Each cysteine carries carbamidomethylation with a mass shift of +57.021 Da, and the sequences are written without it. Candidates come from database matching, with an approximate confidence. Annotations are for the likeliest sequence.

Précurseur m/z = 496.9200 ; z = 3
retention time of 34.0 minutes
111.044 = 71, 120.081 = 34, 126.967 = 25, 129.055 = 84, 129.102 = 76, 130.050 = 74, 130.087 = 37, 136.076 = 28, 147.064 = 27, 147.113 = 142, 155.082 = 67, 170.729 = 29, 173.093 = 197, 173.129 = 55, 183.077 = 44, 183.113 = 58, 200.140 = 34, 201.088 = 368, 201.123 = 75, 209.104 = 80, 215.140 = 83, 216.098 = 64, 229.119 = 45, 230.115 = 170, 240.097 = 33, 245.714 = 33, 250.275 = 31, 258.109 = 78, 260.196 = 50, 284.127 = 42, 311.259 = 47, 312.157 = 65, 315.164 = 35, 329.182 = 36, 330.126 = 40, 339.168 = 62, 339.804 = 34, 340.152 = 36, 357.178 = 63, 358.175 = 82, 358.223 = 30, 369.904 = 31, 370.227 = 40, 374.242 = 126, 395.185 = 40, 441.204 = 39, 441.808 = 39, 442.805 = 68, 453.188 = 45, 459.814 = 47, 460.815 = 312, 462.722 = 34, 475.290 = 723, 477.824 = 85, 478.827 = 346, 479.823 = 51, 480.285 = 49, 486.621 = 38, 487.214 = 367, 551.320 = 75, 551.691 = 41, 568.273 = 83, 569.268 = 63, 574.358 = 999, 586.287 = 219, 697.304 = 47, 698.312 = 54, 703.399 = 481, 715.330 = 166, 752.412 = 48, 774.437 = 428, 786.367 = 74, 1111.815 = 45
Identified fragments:
ion	m/z
y1	147.113
y2	260.196
y3	374.242
y4	475.290
y5	574.358
y6	703.399
y7	774.437
b2	230.115
b3	358.175
b4	487.214
b5	586.287
b6	715.330
b7	786.367
y1-H2O	129.102
y1-NH3	130.087
b5-H2O	568.273
b6-NH3	698.312
internal-EA-CO	173.093
internal-VT-CO	173.129
internal-EA-H2O	183.077
internal-VT-H2O	183.113
internal-EA	201.088
internal-VT	201.123
internal-TN	216.098
internal-Q(deam)V	229.119
internal-QQ(deam)	258.109
internal-TNI	329.182
internal-QQ(deam)V	357.178
Candidates, best first: {"TQQQ(deam)VEAEVTNIK": "85%", "another sequence or form": "15%"}
Modified residues: deamidation on Q4 | Formula: C62H105N17O25 | Precursor mass error: -5.8 ppm | Source protein: COP9 signalosome complex subunit 7b (COPS7B, Q9H9Q2) | Residues: 205-217 | Organism: Homo sapiens | Measured neutral mass: 1487.738 Da | Residues the ladder does not order: T1-Q2

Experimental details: Sample species: Homo sapiens. The proteins had been digested by trypsin. Fragmentation | HCD.